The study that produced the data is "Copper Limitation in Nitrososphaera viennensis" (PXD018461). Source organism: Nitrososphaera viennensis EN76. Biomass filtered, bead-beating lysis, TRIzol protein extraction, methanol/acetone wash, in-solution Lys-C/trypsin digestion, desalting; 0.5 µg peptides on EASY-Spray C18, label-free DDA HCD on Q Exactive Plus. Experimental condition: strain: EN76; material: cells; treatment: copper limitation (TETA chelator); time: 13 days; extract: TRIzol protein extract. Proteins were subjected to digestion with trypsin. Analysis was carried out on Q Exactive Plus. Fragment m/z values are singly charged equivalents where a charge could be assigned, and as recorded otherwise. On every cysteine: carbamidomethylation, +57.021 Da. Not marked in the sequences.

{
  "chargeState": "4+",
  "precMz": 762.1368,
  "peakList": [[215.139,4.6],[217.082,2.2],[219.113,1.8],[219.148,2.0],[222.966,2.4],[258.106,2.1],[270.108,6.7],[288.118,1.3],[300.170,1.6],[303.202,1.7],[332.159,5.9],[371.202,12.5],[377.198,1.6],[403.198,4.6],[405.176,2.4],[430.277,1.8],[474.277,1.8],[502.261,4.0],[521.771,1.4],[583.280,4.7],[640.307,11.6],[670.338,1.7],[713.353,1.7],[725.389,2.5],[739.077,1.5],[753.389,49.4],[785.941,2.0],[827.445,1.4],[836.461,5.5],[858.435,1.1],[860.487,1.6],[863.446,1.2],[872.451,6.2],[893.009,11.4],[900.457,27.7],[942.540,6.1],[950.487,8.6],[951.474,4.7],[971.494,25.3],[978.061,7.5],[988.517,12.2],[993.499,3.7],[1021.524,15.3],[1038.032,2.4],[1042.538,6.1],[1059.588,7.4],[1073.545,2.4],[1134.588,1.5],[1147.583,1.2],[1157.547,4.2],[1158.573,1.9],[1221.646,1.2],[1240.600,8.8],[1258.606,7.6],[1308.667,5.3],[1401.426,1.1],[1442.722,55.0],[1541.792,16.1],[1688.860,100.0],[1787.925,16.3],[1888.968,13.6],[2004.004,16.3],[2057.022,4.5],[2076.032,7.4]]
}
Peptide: RVDPDGIFAADTVFVPLEDGDRTEALAR
Confidence: 99%
Calculated mass: 3044.5203 Da
Share of listed intensity explained: 76%
Organism: Nitrososphaera viennensis
Measured neutral mass: 3044.518 Da
Residues whose order the peaks leave open: R1-D3, P4-D5, P16-D19, G20-E24, A25-R28
Identified fragments: 1688.86 y15, 1442.72 y13, 753.39 b7, 900.46 b8, 971.49 b9, 1787.93 y16, 2004.00 y18, 1541.79 y14, 1888.97 y17, 371.20 b3, 988.52 y9, 640.31 b6, 1240.60 b12-H2O, 1258.61 b12, 270.11 internal-PDG, 1042.54 b10, 583.28 b5, 2057.02 y19-H2O, 993.50 y18-H2O^2, 725.39 a7, 1038.03 y19^2, 1073.55 y20^2, 405.18 internal-FAAD, 217.08 internal-DT, 258.11 internal-AAD, 219.11 internal-FA, 430.28 y4, 670.34 b13-H2O^2, 713.35 y13-NH3^2, 377.20 b7^2, 521.77 b10^2, 288.12 internal-ADT